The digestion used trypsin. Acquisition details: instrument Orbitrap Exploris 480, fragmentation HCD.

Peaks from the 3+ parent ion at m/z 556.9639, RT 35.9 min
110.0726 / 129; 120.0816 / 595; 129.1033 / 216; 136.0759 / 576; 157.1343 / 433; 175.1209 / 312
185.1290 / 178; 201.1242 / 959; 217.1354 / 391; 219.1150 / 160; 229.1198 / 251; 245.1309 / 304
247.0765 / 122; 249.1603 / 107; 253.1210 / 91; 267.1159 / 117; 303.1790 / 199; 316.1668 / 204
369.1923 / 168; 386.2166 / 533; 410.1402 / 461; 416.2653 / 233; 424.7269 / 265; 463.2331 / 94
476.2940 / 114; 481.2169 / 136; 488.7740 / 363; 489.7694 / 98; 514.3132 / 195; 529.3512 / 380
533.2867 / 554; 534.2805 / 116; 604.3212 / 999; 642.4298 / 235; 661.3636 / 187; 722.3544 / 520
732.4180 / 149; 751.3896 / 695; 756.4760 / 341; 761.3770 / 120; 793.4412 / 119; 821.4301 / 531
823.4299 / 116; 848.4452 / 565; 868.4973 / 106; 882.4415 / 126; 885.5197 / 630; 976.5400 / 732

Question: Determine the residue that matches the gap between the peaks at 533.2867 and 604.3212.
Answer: It works out to 71.0345, which fits alanine (A) (residue mass 71.0371).

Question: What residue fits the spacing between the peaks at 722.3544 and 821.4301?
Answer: Subtraction gives 99.0757, which matches the residue mass of valine (V) (99.0684).

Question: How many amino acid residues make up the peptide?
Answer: Peptide length = 14 residues.

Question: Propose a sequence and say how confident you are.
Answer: KALYMDVPFAFPNR
Confidence in the match: firm

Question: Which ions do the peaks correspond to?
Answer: 175.12: y1, 386.22: y3, 533.29: y4, 604.32: y5, 751.39: y6, 848.45: y7, 424.73: y7++, 476.29: b4, 722.35: b6, 821.43: b7, 369.19: y3-NH3, 157.13: internal AL-CO, 185.13: internal AL, 217.14: internal PF-CO, 219.12: internal FA, 245.13: internal PF, 247.08: internal MD, 316.17: internal PFA, 410.14: internal YMD, 463.23: internal PFAF, 120.08: imm. F, 136.08: imm. Y
Likely co-fragmented peptide: DIENLLLQR/2 at m/z 557.32, with 229.12: b2, 303.18: y2, 416.27: y3, 529.35: y4, 642.43: y5, 756.48: y6, 885.52: y7